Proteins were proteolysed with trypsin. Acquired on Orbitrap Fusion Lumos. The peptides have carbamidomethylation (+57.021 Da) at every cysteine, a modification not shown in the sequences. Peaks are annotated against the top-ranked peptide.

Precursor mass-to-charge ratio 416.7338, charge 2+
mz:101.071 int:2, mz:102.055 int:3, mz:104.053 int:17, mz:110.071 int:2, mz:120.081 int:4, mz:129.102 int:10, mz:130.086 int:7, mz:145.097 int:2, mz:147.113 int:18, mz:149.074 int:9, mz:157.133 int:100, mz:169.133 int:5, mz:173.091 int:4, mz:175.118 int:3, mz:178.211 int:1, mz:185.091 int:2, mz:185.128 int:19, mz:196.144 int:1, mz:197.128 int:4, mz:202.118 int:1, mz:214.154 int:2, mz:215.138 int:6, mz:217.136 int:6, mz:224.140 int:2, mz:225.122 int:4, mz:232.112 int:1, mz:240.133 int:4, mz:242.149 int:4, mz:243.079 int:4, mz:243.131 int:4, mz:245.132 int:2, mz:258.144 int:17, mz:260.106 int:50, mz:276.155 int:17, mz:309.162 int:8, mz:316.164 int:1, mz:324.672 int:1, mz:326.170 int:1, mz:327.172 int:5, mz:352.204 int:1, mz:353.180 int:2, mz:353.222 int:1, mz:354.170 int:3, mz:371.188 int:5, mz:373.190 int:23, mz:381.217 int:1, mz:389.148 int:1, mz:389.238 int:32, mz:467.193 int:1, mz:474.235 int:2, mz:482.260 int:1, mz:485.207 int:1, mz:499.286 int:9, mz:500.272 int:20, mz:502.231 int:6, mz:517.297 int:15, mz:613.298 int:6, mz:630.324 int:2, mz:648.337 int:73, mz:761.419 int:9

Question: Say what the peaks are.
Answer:
* 147.113 = y1 +K
* 276.155 = y2 +E
* 389.238 = y3 +L
* 517.297 = y4 +Q
* 648.337 = y5 +M
* 324.672 = y5 2+
* 761.419 = y6 +L
* 381.217 = y6 2+
* 185.128 = b2 +AL
* 129.102 = y1-H2O
* 130.086 = y1-NH3
* 258.144 = y2-H2O
* 499.286 = y4-H2O
* 500.272 = y4-NH3
* 630.324 = y5-H2O
* 157.133 = a2
* 214.154 = QL-CO internal
* 217.136 = LM-CO internal
* 232.112 = MQ-CO internal
* 242.149 = QL internal
* 245.132 = LM internal
* 260.106 = MQ internal
* 373.190 = LMQ internal
* 502.231 = MQLE internal
* 101.071 = imm. Q
* 102.055 = imm. E
* 104.053 = imm. M

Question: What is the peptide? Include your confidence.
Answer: ALMQLEK
P(correct): 99%